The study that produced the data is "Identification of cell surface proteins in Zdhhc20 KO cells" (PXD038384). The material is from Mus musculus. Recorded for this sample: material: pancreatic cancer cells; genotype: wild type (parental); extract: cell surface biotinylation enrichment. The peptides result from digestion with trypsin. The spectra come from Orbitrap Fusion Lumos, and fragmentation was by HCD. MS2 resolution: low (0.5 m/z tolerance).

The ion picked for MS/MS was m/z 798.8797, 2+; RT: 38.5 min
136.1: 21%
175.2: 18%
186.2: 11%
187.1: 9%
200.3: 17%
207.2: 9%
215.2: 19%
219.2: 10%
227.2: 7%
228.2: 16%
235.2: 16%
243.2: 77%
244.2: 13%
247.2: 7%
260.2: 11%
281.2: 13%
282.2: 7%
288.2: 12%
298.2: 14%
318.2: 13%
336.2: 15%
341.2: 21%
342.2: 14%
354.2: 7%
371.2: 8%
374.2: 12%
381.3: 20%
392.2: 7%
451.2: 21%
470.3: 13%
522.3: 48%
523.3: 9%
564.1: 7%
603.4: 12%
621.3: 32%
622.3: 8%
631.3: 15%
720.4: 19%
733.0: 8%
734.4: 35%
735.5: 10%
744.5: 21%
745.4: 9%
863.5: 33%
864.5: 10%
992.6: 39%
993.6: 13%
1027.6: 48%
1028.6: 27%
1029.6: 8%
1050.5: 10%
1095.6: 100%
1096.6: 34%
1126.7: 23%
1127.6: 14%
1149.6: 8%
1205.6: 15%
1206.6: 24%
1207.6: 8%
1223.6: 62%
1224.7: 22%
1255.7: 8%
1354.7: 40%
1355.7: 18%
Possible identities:
1. GGQMQCEELVAYLR - 99%
Modified residues: none
Calculated monoisotopic mass: 1595.7436 Da
Precursor error: +0.8 ppm
Bonds covered: 11 of 13
Taxon: Mus musculus
Neutral mass: 1595.745 Da
Marked peaks:
- 1095.6: y9
- 243.2: b3
- 1223.6: y10
- 522.3: y4
- 1354.7: y11
- 992.6: y8
- 734.4: y6
- 1096.6: y9 isotope
- 863.5: y7
- 621.3: y5
- 1206.6: y10-NH3
- 1224.7: y10 isotope
- 136.1: imm(Y)
- 451.2: y3
- 215.2: a3
- 1355.7: y11 isotope
- 175.2: y1
- 993.6: y8 isotope
- 288.2: y2
- 603.4: y5-H2O
- 374.2: b4
- 864.5: y7 isotope
- 735.5: y6 isotope
- 523.3: y4 isotope
- 1207.6: y10-NH3 isotope
- 622.3: y5 isotope
- 733.0: y12-H2O(2+)